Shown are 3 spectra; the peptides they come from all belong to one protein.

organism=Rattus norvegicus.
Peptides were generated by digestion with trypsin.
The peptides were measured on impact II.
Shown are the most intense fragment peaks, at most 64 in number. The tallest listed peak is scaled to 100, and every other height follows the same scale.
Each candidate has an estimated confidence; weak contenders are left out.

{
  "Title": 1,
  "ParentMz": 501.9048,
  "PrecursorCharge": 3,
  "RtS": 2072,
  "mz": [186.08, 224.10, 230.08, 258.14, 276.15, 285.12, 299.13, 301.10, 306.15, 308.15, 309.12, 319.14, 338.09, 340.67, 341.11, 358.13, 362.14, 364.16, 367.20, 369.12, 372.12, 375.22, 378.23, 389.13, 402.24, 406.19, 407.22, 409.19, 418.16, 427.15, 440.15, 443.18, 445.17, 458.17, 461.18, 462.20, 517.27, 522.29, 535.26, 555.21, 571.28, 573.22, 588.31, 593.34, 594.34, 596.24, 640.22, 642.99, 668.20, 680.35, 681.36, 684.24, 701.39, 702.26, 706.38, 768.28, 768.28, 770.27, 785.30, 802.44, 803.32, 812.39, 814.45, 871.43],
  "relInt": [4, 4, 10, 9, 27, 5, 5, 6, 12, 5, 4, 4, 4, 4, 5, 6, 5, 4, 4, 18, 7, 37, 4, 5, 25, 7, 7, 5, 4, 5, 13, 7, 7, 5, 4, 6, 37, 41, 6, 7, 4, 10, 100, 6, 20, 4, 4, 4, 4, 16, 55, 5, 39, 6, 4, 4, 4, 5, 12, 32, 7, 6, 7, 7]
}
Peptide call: SGANDQETLADNIR
Certainty: near certain
Marked peaks: 402.24 y3; 427.15 b5-H2O; 445.17 b5; 517.27 y4; 555.21 b6-H2O; 571.28 y5-NH3; 573.22 b6; 588.31 y5; 701.39 y6; 702.26 b7; 785.30 b8-H2O; 802.44 y7; 803.32 b8

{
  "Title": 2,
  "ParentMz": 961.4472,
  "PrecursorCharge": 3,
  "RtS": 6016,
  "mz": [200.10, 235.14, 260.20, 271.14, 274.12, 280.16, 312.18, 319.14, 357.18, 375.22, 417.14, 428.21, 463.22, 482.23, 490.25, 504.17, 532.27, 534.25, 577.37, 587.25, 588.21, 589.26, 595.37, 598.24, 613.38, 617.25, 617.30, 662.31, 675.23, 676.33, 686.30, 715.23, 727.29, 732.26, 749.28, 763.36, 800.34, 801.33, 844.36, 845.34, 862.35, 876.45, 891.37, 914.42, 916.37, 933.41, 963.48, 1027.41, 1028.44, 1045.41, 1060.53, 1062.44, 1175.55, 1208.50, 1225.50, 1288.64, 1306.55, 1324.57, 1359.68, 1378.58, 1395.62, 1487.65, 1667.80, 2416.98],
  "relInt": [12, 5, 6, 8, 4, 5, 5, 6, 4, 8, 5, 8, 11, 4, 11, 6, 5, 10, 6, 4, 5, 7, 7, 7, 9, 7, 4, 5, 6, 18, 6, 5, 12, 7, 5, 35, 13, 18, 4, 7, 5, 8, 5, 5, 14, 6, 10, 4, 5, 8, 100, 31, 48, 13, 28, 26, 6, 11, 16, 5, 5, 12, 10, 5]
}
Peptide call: GNFGDNSGLAEYVAQAIDPSLSWDDIK
Certainty: near certain
Marked peaks: 200.10 int. AQ; 260.20 y2; 271.14 int. AQA; 319.14 b3; 375.22 y3; 417.14 int. WDD; 428.21 int. QAID; 463.22 int. AEYV; 490.25 y4; 504.17 int. SWDD; 588.21 b6-NH3; 675.23 b7-NH3; 676.33 y5; 732.26 b8-NH3; 749.28 b8; 763.36 y6; 844.36 b9-H2O; 845.34 b9-NH3; 876.45 y7; 916.37 b10-NH3; 933.41 b10; 963.48 y8; 1045.41 b11-NH3; 1060.53 y9; 1062.44 b11; 1175.55 y10; 1208.50 b12-NH3; 1225.50 b12; 1288.64 y11; 1306.55 b13-H2O; 1324.57 b13; 1359.68 y12; 1378.58 b14-NH3; 1395.62 b14

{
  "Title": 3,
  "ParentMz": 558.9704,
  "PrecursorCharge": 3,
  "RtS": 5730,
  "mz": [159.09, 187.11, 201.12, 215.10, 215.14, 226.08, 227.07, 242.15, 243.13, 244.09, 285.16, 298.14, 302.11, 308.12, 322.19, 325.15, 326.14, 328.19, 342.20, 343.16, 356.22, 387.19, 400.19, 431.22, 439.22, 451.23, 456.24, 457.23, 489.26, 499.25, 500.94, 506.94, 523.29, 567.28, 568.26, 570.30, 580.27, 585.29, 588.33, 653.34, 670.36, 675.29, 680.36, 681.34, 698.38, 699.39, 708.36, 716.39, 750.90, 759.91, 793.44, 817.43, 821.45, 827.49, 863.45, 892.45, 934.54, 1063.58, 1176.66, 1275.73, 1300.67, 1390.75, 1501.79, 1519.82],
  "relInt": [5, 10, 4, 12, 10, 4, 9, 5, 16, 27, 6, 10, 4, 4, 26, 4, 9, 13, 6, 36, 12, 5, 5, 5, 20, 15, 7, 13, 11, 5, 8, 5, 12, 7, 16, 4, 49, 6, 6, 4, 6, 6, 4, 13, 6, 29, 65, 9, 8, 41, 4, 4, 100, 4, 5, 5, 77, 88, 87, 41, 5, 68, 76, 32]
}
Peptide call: GVQDVLEILKEEFR
Certainty: near certain
Marked peaks: 215.14 int. LE-CO; 243.13 int. LE; 244.09 int. QD; 285.16 b3; 322.19 y2; 328.19 int. DVL; 342.20 int. VLE; 343.16 int. VQD; 356.22 int. LEI; 400.19 b4; 451.23 y3; 456.24 int. QDVL; 457.23 int. DVLE; 499.25 b5; 506.94 y12+++; 523.29 y8-H2O++; 580.27 y4; 708.36 y5; 750.90 b13++; 759.91 y12++; 821.45 y6; 934.54 y7; 1063.58 y8; 1176.66 y9; 1275.73 y10; 1390.75 y11; 1501.79 y12-NH3

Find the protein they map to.
2-Hydroxyacid oxidase 1 (Hao1, B0BNF9).

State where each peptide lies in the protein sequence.
SGANDQETLADNIR (29-42), GNFGDNSGLAEYVAQAIDPSLSWDDIK (197-223), GVQDVLEILKEEFR (328-341).

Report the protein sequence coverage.
55 of 370 residues (15%).